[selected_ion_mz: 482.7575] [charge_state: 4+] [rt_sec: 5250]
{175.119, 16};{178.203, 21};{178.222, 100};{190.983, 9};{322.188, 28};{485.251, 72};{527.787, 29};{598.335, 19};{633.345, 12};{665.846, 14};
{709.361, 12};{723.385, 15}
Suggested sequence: NKIETHLFAFEIYFR - probable
Intensity explained: 59%
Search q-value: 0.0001
From protein: N-alpha-acetyltransferase 15, NatA auxiliary subunit (NAA15, Q9BXJ9)
Residues: 670-684
Protein's organism: Homo sapiens
Order not fixed by the main ion series: N1-H6, L7-A9, F10-E11
Explained peaks: 175.119: y1 | 322.188: y2 | 485.251: y3 | 527.787: b9++ | 598.335: y4 | 665.846: b11++ | 709.361: y5-H2O | 723.385: b6

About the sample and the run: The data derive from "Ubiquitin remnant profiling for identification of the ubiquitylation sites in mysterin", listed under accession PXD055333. The sample is from Homo sapiens. Sample conditions: strain: HEK293T; material: cells; extract: K-ε-GG ubiquitin remnant peptide enrichment. Proteolytic enzyme: trypsin. Fragmentation: HCD; instrument: Orbitrap Fusion Lumos.